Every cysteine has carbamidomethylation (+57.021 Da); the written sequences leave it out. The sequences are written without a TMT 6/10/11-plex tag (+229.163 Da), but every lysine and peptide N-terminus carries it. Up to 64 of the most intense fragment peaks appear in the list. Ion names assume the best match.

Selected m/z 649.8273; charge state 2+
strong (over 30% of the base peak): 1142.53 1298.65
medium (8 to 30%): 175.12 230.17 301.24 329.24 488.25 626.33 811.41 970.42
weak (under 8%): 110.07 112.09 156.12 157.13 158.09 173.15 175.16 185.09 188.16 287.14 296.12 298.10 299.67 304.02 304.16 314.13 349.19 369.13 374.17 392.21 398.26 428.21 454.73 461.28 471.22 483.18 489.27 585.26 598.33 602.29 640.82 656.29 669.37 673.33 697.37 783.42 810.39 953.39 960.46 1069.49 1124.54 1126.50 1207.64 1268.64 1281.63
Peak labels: 110.07 -> immonium H; 112.09 -> immonium R-NH3; 158.09 -> y1-NH3; 175.12 -> y1; 185.09 -> PS internal; 230.17 -> cleaved tag; 287.14 -> y2-NH3; 296.12 -> PSE-H2O internal; 298.10 -> CH internal; 301.24 -> a1; 304.16 -> y2; 314.13 -> PSE internal; 329.24 -> b1; 349.19 -> b4++; 369.13 -> CHA internal; 374.17 -> y3-NH3; 454.73 -> b6++; 461.28 -> a2; 471.22 -> y4-NH3; 483.18 -> CHAN internal; 488.25 -> y4; 489.27 -> b2; 585.26 -> y5-NH3; 598.33 -> a3; 602.29 -> y5; 626.33 -> b3; 640.82 -> precursor-H2O++; 669.37 -> a4; 673.33 -> y6; 697.37 -> b4; 783.42 -> a5; 810.39 -> y7; 811.41 -> b5; 953.39 -> y8-NH3; 970.42 -> y8; 1124.54 -> b8; 1298.65 -> precursor
Shortlist: {"VCHANPSER": "99%"}
Calculated mass: 1297.6400 Da
Mass error: +0.0 ppm
Explained intensity: 77%
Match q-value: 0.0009
Organism: Homo sapiens
Stretches of unproven order: none

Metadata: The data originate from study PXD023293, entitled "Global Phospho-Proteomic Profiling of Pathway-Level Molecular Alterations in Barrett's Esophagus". Sample origin: Homo sapiens. Sample details: material: esophageal biopsy; multiplexed: Barrett's esophagus, paired adjacent normal and non-Barrett's control biopsies. The sample was digested using trypsin. Instrument for these spectra: Q Exactive HF-X. The software merged each recognised isotope cluster into one peak at charge 1.